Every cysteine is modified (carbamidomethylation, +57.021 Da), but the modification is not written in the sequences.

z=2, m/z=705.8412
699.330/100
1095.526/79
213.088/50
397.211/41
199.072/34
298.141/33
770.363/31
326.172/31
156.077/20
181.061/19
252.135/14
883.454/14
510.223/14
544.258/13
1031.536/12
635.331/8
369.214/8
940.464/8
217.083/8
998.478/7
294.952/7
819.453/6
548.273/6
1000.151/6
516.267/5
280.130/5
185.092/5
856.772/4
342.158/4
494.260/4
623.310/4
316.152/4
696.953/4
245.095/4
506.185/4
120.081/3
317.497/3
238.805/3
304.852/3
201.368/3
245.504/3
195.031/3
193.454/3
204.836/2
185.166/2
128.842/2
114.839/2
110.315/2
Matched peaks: {"156.077": "y(1)", "342.158": "y(2)", "699.330": "y(5)", "770.363": "y(6)", "883.454": "y(7)", "998.478": "y(8)", "1095.526": "y(9)", "548.273": "y(9)^2", "217.083": "b(2)", "316.152": "b(3)", "635.331": "y(5)-CH4SO", "819.453": "y(7)-CH4SO", "1031.536": "y(9)-CH4SO", "516.267": "y(9)-CH4SO^2", "199.072": "b(2)-H2O", "298.141": "b(3)-H2O", "510.223": "b(5)-H2O", "623.310": "b(6)-H2O", "185.092": "int. PD-CO", "213.088": "int. PD", "245.095": "int. PM[Oxidation]", "326.172": "int. PDL", "397.211": "int. PDLA", "494.260": "int. PDLAP", "544.258": "int. PM[Oxidation]LW"}
Rank 1: ESVPDLAPM[Oxidation]LWH (prob. 99%)
Calculated mass: 1409.6649 Da
Bonds covered: 8 of 11
Precursor neutral mass: 1409.668 Da
Residues the ladder does not order: E1-S2, P8-L10

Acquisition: Sample organism: Homo sapiens. The method of fragmentation was HCD.